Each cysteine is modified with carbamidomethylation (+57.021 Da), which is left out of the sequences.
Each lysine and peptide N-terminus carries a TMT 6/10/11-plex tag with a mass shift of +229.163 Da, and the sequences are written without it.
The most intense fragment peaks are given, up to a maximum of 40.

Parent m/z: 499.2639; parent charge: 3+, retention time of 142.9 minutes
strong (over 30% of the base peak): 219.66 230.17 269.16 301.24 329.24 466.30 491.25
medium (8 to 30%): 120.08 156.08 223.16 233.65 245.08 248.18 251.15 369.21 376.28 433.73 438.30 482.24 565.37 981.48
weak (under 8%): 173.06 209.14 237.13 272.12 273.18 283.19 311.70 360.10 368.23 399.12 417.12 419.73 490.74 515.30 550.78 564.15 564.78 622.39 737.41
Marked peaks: y2 269.16 | y3 368.23 | y4 515.30 | b1 329.24 | b2 466.30 | b2++ 233.65 | b3 565.37 | b3++ 283.19 | b4 622.39 | b4++ 311.70 | b5 737.41 | b5++ 369.21 | b6++ 433.73 | b7 981.48 | b7++ 491.25 | b8++ 564.78 | y2-H2O 251.15 | b7-H2O++ 482.24 | a1 301.24 | a2 438.30 | int. GD 173.06 | int. HV-CO 209.14 | int. HV 237.13 | int. DE 245.08 | int. VGD 272.12 | int. DED 360.10 | int. GDED 417.12 | imm(F) 120.08 | whole tag 230.17
Hits: {"VHVGDEDFVHL": 0.99}
Molecular formula: C65[13C]4H103N16[15N]O20 | Calculated monoisotopic mass: 1494.7670 Da | Mass error: +1.9 ppm | Bond coverage: 9 of 10 | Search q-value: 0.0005 | Measured neutral mass: 1494.770 Da | Peptide ends: one end was not made by the enzyme

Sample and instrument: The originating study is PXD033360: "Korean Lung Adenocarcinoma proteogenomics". Species of origin: Homo sapiens. Recorded for this sample: material: lung tissue; clinical group: never-smoker lung adenocarcinoma without EGFR or ALK alteration; extract: tryptic peptides, high-pH reversed-phase fraction, global proteome; fraction: 21. The enzyme used for digestion was trypsin. Mass spectrometer: Q Exactive. Fragmentation method: HCD.